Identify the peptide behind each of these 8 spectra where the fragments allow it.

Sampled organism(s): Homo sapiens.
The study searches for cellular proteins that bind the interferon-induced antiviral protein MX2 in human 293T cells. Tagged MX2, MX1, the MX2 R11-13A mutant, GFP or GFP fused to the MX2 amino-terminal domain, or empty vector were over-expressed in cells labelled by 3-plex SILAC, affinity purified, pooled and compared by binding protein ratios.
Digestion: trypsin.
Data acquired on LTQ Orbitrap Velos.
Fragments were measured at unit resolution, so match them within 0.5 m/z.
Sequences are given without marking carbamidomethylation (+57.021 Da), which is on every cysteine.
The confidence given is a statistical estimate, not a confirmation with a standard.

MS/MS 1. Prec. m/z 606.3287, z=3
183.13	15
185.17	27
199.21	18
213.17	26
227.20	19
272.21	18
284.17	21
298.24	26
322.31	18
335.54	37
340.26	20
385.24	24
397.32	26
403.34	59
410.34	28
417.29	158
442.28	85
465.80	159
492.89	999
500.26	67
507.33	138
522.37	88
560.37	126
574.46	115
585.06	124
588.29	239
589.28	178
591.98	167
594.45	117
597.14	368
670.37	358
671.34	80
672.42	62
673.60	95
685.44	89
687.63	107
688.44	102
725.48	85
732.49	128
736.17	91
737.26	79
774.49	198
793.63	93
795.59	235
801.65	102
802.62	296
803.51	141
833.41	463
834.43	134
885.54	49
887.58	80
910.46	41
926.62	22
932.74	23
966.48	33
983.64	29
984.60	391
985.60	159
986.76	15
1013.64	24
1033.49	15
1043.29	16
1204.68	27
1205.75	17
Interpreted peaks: 833.41 is y9, 417.29 is y9++, 574.46 is y12++ +KGE, 670.37 is b7, 984.60 is b10 +KGE, 492.89 is b10++, 793.63 is b17++, 966.48 is b10-H2O, 687.63 is b15-H2O++, 736.17 is b16-H2O++ or y8, 671.34 is b7 iso1, 834.43 is y9 iso1, 985.60 is b10 iso1
Suggested sequence: EGGLKGQKGEPGVPGPPGR 80%

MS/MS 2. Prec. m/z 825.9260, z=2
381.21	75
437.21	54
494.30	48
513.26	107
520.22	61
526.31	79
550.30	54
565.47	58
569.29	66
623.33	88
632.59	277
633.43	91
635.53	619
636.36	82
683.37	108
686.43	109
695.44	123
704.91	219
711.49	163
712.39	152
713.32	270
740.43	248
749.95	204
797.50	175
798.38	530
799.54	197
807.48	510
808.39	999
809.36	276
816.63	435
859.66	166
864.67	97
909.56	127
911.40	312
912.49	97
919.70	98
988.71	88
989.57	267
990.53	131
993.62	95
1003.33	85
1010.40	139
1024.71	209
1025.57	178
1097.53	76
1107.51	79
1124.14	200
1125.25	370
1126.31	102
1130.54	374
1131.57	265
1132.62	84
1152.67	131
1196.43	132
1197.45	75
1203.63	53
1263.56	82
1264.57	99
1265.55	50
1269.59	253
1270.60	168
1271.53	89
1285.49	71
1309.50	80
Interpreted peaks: 569.29 is y5, 911.40 is y9, 1024.71 is y10 +L, 1309.50 is y12 +RE, 704.91 is y13++ +V, 740.43 is b6, 797.50 is b7 +G, 1152.67 is b11-NH3, 816.63 is parent-H2O++, 912.49 is y9 iso1
Suggested sequence: LEVRELGLGDSGSYR 90%
Bonds covered: 6 of 14; Protein: Sialoadhesin (SIGLEC1, Q9BZZ2); Residues: 861-875; Species: Homo sapiens

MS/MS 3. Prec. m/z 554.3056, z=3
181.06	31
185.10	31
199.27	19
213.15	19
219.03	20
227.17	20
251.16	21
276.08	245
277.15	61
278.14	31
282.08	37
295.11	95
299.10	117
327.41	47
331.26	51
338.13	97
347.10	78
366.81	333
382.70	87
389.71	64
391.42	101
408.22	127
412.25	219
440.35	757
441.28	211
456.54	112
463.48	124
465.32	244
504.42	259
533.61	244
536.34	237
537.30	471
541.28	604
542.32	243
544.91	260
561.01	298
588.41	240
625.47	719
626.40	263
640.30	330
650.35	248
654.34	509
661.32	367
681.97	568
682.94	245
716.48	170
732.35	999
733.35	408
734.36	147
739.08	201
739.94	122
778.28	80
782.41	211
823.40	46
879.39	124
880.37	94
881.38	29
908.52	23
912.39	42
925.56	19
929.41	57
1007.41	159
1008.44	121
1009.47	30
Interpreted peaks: 782.41 is y8, 456.54 is y9++ +E, 625.47 is y12++ +QLP, 412.25 is b4, 879.39 is b8, 440.35 is b8++, 732.35 is b7-H2O, 733.35 is b7-H2O iso1
Suggested sequence: ADPQQLPEAVPAGLVR 35%

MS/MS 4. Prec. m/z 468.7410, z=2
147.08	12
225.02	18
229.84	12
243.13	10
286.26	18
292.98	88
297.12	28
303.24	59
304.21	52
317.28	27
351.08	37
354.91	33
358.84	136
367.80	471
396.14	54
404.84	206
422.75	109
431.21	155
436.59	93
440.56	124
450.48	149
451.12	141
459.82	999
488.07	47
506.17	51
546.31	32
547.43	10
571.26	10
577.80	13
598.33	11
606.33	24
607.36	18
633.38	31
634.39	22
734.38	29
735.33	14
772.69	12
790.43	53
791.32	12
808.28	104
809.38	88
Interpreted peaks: 147.08 is y1 +K, 303.24 is y2 +R, 431.21 is y3 +K, 546.31 is y4 +D, 633.38 is y5 +S, 317.28 is y5++, 734.38 is y6 +T, 367.80 is y6++, 506.17 is b5, 790.43 is b7 +KR, 358.84 is y6-H2O++, 488.07 is b5-H2O, 606.33 is a6, 459.82 is parent-H2O++, 547.43 is y4 iso1, 735.33 is y6 iso1, 791.32 is b7 iso1
Suggested sequence: SDTSDKRK 99%
Bonds covered: 6 of 7; Protein: Interferon-induced GTP-binding protein Mx1 (MX1, P20591); Residues: 634-641; Species: Homo sapiens

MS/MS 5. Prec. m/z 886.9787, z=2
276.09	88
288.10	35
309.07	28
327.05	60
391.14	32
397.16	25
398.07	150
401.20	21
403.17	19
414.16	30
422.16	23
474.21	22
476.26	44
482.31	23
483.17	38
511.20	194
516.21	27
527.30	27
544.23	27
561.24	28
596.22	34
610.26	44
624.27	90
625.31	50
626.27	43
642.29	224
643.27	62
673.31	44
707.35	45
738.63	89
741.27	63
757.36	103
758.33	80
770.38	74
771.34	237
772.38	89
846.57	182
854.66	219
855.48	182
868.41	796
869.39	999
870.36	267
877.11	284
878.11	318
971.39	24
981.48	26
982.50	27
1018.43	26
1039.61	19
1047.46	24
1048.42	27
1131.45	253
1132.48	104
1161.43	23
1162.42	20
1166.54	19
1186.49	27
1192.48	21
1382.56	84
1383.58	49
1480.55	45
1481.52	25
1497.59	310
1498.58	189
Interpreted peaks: 276.09 is y2 +TR, 391.14 is y3 +D, 1018.43 is y9, 1131.45 is y10 +L, 414.16 is b3 +RKE, 527.30 is b4 +I, 642.29 is b5 +D, 868.41 is b7 +LL, 981.48 is b8 +L, 1166.54 is b10 +GQ, 1382.56 is b12 +TD, 1497.59 is b13 +D, 397.16 is b3-NH3, 624.27 is b5-H2O, 878.11 is parent-H2O++, 643.27 is b5 iso1, 1132.48 is y10 iso1, 1383.58 is b12 iso1, 1498.58 is b13 iso1
Suggested sequence: RKEIDLLLGQTDDTR 99%
Bonds covered: 9 of 14; Protein: U5 small nuclear ribonucleoprotein 200 kDa helicase (SNRNP200, O75643); Residues: 154-168; Species: Homo sapiens

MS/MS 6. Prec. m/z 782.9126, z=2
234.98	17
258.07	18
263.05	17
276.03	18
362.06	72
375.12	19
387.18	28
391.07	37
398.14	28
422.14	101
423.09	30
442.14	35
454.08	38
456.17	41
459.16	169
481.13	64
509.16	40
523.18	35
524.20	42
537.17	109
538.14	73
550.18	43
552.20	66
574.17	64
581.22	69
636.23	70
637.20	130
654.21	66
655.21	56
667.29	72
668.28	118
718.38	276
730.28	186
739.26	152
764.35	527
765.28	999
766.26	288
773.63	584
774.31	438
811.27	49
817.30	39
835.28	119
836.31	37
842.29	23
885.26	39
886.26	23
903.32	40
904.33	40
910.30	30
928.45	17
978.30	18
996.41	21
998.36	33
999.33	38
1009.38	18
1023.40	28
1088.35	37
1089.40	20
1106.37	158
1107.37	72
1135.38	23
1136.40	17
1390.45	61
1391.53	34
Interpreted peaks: 459.16 is y4, 574.17 is y5 +D, 730.28 is y6 +R, 718.38 is y13++, 550.18 is b5, 835.28 is b8 +IGD, 1106.37 is b10 +RD, 442.14 is y4-NH3, 885.26 is y8-NH3, 998.36 is y9-NH3, 1135.38 is y10-NH3, 817.30 is b8-H2O, 1088.35 is b10-H2O, 637.20 is b12-H2O++, 773.63 is parent-H2O++, 836.31 is b8 iso1, 886.26 is y8-NH3 iso1, 1107.37 is b10 iso1, 1136.40 is y10-NH3 iso1
Suggested sequence: EIAVHIGDRDNAVR 99%
Bonds covered: 5 of 13; Protein: Cytoskeleton-associated protein 5 (CKAP5, Q14008); Residues: 1370-1383; Species: Homo sapiens

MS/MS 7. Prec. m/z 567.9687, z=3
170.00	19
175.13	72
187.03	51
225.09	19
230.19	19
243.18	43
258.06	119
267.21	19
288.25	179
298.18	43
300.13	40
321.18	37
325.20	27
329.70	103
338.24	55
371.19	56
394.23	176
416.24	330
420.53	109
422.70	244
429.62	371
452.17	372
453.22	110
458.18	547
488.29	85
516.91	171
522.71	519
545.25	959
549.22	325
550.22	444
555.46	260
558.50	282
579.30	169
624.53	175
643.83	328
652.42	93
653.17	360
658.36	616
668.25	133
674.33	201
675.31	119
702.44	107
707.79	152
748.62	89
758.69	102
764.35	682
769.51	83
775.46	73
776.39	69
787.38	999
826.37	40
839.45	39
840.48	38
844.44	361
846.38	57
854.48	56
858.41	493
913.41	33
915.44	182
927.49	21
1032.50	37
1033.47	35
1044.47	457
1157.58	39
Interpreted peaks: 175.13 is y1 +R, 288.25 is y2 +L, 416.24 is y3 +K, 545.25 is y4 +E, 658.36 is y5 +L, 329.70 is y5++, 915.44 is y7 +EQ, 458.18 is y7++, 787.38 is b7, 394.23 is b7++, 1044.47 is b9 +EQ, 522.71 is b9++, 643.83 is b11++ +LE, 707.79 is b12++ +K, 764.35 is b13++ +L
Suggested sequence: LAQSQCVEQLEKLR 99%
Bonds covered: 6 of 13; Protein: MAP3K7 C-terminal-like protein (MAP3K7CL, P57077); Residues: 119-132; Species: Homo sapiens

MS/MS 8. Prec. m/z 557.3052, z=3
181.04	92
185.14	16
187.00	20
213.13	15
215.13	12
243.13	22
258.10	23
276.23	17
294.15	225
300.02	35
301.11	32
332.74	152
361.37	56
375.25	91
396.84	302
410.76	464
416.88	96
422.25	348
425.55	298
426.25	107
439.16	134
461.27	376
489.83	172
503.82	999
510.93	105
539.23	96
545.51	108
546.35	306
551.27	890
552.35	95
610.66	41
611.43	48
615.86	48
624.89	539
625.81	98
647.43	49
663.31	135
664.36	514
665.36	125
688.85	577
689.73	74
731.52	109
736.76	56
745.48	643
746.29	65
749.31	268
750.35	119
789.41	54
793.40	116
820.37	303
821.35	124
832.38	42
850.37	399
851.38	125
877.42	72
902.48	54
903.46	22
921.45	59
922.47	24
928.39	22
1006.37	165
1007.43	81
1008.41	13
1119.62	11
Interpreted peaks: no ion series assigned
Suggested sequence: not identified